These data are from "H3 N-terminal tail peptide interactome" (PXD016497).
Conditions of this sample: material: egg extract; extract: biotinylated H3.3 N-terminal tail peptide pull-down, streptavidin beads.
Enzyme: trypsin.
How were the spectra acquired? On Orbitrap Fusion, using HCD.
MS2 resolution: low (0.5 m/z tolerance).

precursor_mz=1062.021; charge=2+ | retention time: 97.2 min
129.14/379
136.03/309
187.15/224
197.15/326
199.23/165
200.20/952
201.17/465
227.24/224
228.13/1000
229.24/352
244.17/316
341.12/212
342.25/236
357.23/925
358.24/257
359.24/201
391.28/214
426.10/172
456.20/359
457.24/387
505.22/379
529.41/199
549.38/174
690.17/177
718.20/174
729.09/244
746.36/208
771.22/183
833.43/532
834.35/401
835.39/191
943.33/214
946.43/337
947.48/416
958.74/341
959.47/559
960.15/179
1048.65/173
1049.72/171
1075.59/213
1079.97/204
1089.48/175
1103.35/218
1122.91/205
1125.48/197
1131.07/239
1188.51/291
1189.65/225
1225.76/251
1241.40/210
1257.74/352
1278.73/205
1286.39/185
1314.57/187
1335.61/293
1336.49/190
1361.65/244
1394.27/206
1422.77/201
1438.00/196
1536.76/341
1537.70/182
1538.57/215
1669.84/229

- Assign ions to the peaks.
  * 391.28 = y3 +DEK
* 505.22 = y4 +N
* 746.36 = y6 +QI
* 833.43 = y7 +S
* 946.43 = y8 +L
* 1188.51 = y10 +EL
* 1335.61 = y11 +F
* 1422.77 = y12 +S
* 1536.76 = y13 +N
* 228.13 = b2 +NI
* 357.23 = b3 +E
* 456.20 = b4 +V
* 129.14 = y1-H2O
* 771.22 = b7-NH3
* 200.20 = a2
* 358.24 = b3 iso1
* 1189.65 = y10 iso1
* 1336.49 = y11 iso1
* 1537.70 = y13 iso1

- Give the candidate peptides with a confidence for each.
  #1 NIEVMNSFELLSQINDEK (98%)

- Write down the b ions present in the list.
  b2, b3 and b4.

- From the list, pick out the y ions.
  y3, y4, y6, y7, y8, y10, y11, y12 and y13.